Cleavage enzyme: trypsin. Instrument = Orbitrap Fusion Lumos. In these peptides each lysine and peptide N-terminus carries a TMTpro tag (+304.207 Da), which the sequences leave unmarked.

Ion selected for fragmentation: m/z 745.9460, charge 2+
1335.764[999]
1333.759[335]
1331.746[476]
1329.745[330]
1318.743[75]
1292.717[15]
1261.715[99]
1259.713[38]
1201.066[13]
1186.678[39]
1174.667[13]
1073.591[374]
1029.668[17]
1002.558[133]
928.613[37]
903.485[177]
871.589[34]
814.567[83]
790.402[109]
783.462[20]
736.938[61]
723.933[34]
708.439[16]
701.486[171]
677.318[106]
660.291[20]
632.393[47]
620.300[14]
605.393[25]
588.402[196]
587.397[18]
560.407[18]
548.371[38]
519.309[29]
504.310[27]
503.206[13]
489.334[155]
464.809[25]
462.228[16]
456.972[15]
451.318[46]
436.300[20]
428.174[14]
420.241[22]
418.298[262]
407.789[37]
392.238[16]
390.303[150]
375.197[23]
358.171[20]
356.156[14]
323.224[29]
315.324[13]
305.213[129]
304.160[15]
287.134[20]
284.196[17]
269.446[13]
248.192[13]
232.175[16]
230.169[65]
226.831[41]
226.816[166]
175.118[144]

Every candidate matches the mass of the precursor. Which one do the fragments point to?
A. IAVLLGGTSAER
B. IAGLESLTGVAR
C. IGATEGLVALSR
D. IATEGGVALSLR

A. Compare the matched b and y ions: 18 for A, 5 for B, 3 for C and 5 for D.

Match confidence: almost certain, 99%
Peak annotations: {"y1": 175.118, "internal-AVL": 284.196, "y2-NH3": 287.134, "y2": 304.160, "cleaved tag": 305.213, "y3-NH3": 358.171, "y3": 375.197, "a1": 390.303, "b1": 418.298, "y4": 462.228, "b2": 489.334, "a3": 560.407, "b3": 588.402, "y6": 620.300, "y7-NH3": 660.291, "y7": 677.318, "b4": 701.486, "parent-H2O 2+": 736.938, "y8": 790.402, "b5": 814.567, "b6": 871.589, "y9": 903.485, "b7": 928.613, "y10": 1002.558, "b8": 1029.668, "y11": 1073.591}